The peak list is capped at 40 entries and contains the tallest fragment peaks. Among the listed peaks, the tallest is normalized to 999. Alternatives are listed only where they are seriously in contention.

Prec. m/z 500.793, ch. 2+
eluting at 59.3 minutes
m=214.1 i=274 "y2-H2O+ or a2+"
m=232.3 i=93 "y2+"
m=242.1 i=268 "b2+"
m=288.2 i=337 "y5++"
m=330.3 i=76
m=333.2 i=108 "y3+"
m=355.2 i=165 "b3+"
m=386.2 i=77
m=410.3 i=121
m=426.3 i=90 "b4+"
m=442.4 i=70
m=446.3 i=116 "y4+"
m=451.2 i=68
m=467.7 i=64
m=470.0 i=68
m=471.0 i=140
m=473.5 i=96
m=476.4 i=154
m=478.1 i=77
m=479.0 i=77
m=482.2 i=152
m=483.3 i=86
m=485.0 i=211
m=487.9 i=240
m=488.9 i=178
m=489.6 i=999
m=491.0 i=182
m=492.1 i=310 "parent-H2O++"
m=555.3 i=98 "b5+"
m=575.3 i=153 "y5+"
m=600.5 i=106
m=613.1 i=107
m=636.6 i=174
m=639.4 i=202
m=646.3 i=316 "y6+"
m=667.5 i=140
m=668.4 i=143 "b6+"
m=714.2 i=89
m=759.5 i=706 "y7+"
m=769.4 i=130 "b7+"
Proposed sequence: (cam)-AILAELTGR (0.70); alternatively other (0.30)
Measured neutral mass: 999.571 Da

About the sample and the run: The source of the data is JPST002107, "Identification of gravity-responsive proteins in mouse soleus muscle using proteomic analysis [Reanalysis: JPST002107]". The sample was prepared from Mus musculus. Cleavage enzyme: trypsin. Spectra from LTQ Orbitrap Elite, fragmentation method CID. Expect fragment mass errors of up to 0.5 m/z.